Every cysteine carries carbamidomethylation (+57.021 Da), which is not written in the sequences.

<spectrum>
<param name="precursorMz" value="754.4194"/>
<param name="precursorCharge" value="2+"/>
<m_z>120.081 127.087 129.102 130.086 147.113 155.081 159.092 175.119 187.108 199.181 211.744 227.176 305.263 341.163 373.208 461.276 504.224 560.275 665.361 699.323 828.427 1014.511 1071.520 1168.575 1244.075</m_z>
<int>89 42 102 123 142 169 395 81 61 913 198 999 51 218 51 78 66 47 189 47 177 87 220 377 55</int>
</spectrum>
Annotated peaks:
imm(F): 120.081
internal-PG-CO: 127.087
y_1-H2O: 129.102
y_1-NH3: 130.086
y_1: 147.113
internal-PG: 155.081
imm(W): 159.092
a_2: 199.181
b_2: 227.176
internal-PGW: 341.163
y_5: 461.276
internal-PGWY: 504.224
y_7: 665.361
y_8: 828.427
y_9: 1014.511
y_10: 1071.520
y_11: 1168.575
Proposed sequence: LLLPGWYGFGSAVK
Est. probability: 0.99
Molecular formula: C75H110N16O17 | Error: +0.5 ppm | Explained intensity: 88% | Bonds covered: 8 of 13 | Protein: Phosphoenolpyruvate carboxylase (ppc, Q0K7M4) | Taxon: Cupriavidus necator | Precursor neutral mass: 1506.824 Da | Order not fixed by the main ion series: G8-F9, G10-V13

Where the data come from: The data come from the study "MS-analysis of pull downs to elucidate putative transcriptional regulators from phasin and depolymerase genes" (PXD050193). Species sampled: Cupriavidus necator H16. Sample details: strain: Re2058/pCB113 (derived from H16); material: promoter pull-down eluate from crude protein extract; medium: mineral salts medium with canola oil and urea; treatment: promoter DNA pull-down. The digest was prepared with trypsin. For these measurements the instrument was Q Exactive HF. These are deconvoluted peaks, so an ion of higher charge, the precursor included, can appear at its 1+ m/z.